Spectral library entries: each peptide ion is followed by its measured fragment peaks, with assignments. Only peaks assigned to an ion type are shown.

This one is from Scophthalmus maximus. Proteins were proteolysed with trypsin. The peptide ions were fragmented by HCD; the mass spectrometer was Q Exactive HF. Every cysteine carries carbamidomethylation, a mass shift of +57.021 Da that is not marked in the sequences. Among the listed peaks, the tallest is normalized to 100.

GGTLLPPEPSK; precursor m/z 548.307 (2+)
129.102 | 10 y1-H2O
130.087 | 3 y1-NH3
147.113 | 8 y1
187.144 | 2 internal TL-CO
197.128 | 3 internal TL-H2O
198.088 | 4 b3-H2O
215.139 | 8 internal TL
216.098 | 12 b3
301.188 | 7 a4
311.174 | 15 b4-H2O
324.157 | 5 internal PPE
327.676 | 3 y6²⁺
329.183 | 13 b4
331.198 | 7 y3
424.256 | 9 b5-H2O
539.286 | 5 y5-H2O
557.292 | 6 y5
636.335 | 11 y6-H2O
654.346 | 100 y6
767.432 | 13 y7
Assignment confidence: 99%

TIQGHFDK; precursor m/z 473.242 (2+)
110.071 | 20 imm. H
120.081 | 14 imm. F
129.102 | 86 y1-H2O
130.087 | 15 y1-NH3
147.113 | 28 y1
187.144 | 100 a2
215.139 | 12 b2
357.174 | 9 y6-H2O²⁺
357.666 | 7 y6-NH3²⁺
409.207 | 6 y3
546.267 | 7 y4
603.289 | 18 y5
713.336 | 12 y6-H2O
714.323 | 32 y6-NH3
731.346 | 33 y6
Assignment confidence: 99%

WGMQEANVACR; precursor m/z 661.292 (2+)
159.092 | 91 imm. W
175.119 | 12 y1
244.110 | 58 b2
258.109 | 6 internal QE
260.106 | 11 internal MQ
317.129 | 4 internal GMQ
318.124 | 4 y2-NH3
335.149 | 13 y2
375.149 | 19 b3
406.187 | 37 y3
465.216 | 15 y8-H2O²⁺
486.177 | 13 b4-NH3
503.207 | 7 b4
505.256 | 19 y4
539.747 | 5 y9²⁺
615.223 | 12 b5-NH3
619.298 | 45 y5
632.252 | 5 b5
652.779 | 39 precursor-NH3²⁺
673.313 | 4 y6-NH3
690.335 | 95 y6
801.375 | 8 y7-H2O
819.378 | 100 y7
930.408 | 25 y8-NH3
947.437 | 80 y8
1078.481 | 28 y9
1118.472 | 7 y10-NH3
1135.499 | 78 y10
Assignment confidence: 99%

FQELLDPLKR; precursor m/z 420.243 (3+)
120.081 | 100 imm. F
175.119 | 23 y1
199.181 | 31 internal LL-CO
201.123 | 4 internal LD-CO
215.138 | 12 internal EL-CO
227.176 | 7 internal LL
229.118 | 7 internal LD
243.134 | 8 internal EL
257.180 | 32 y4²⁺
259.108 | 6 b2-NH3
276.134 | 12 b2
303.214 | 7 y2
314.693 | 5 y5²⁺
371.235 | 7 y6²⁺
405.179 | 5 b3
416.295 | 7 y3
427.777 | 5 y7²⁺
483.294 | 13 y8-H2O²⁺
492.300 | 6 y8²⁺
513.350 | 44 y4
547.323 | 8 y9-H2O²⁺
547.818 | 16 y9-NH3²⁺
556.324 | 3 y9²⁺
741.456 | 15 y6
854.555 | 3 y7
Assignment confidence: 99%

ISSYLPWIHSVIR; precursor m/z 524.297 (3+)
136.076 | 35 imm. Y
159.092 | 16 imm. W
173.129 | 27 a2
175.119 | 12 y1
201.124 | 32 b2
320.125 | 22 internal SSY-H2O
338.134 | 12 internal SSY
455.770 | 12 y7²⁺
504.292 | 100 y8²⁺
560.835 | 22 y9²⁺
611.361 | 23 y5
724.448 | 16 y6
910.533 | 11 y7
1007.581 | 96 y8
Assignment confidence: 99%